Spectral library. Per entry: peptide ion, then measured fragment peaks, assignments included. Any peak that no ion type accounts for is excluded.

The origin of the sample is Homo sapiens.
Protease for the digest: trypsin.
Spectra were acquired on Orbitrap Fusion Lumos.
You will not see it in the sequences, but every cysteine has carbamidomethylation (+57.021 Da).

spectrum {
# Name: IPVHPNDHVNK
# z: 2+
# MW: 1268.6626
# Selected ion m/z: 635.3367
# peak_mz;Int.;annotation
129.102;11.1;y(1)-H2O
147.112;6.0;y(1)
183.149;11.1;a(2)
211.143;19.4;b(2)
237.134;10.2;int VH
243.145;3.3;y(2)-H2O
244.128;6.9;y(2)-NH3
261.155;42.7;y(2)
292.201;7.1;b(3)-H2O
310.212;8.1;b(3)
334.187;22.4;int PVH
360.224;8.2;y(3)
419.276;20.5;a(4)
447.271;27.1;b(4)
455.729;10.4;b(8)^2+
464.189;10.6;int HPND
471.731;7.8;y(8)-H2O^2+
480.736;33.4;y(8)^2+
497.283;17.7;y(4)
505.264;5.4;b(9)^2+
530.272;3.8;y(9)^2+
562.286;12.0;b(10)^2+
563.260;14.4;int PNDHV
569.791;7.4;y(10)-H2O^2+
570.288;8.9;y(10)-NH3^2+
578.797;59.9;y(10)^2+
612.311;3.1;y(5)
626.331;10.7;precursor-H2O^2+
626.829;14.6;precursor-NH3^2+
660.306;5.2;int PVHPND
677.302;8.2;int PNDHVN
726.352;5.4;y(6)
773.394;13.8;b(7)
805.395;10.1;y(7)-H2O
806.383;12.1;y(7)-NH3
823.406;100.0;y(7)
882.456;3.5;a(8)
910.452;18.0;b(8)
942.455;8.4;y(8)-H2O
943.444;4.9;y(8)-NH3
960.465;23.2;y(8)
981.525;7.9;a(9)
1009.520;18.4;b(9)
1059.532;17.3;y(9)
1156.584;8.0;y(10)
}
Est. probability: 99%

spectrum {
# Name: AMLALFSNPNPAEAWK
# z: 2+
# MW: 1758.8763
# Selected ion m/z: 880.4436
# peak_mz;Int.;annotation
147.113;25.0;y(1)
175.089;24.0;a(2)
203.085;40.3;b(2)
316.169;98.7;b(3)
387.204;60.2;b(4)
701.357;70.6;y(6)
912.457;76.7;y(8)
1113.533;100.0;y(10)
1260.599;81.6;y(11)
}
Est. probability: 99%

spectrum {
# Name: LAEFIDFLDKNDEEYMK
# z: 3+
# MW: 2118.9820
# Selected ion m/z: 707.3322
# peak_mz;Int.;annotation
157.133;100.0;a(2)
185.128;90.5;b(2)
570.266;30.8;y(4)
716.336;36.0;y(11)^2+
773.834;43.5;y(12)^2+
968.436;43.3;y(15)^2+
968.936;83.5;y(15)^2+ 13C
1003.969;34.1;y(16)^2+
1056.455;42.0;y(8)
1171.483;33.6;y(9)
1284.577;47.9;y(10)
1546.699;29.9;y(12)
}
Est. probability: 99%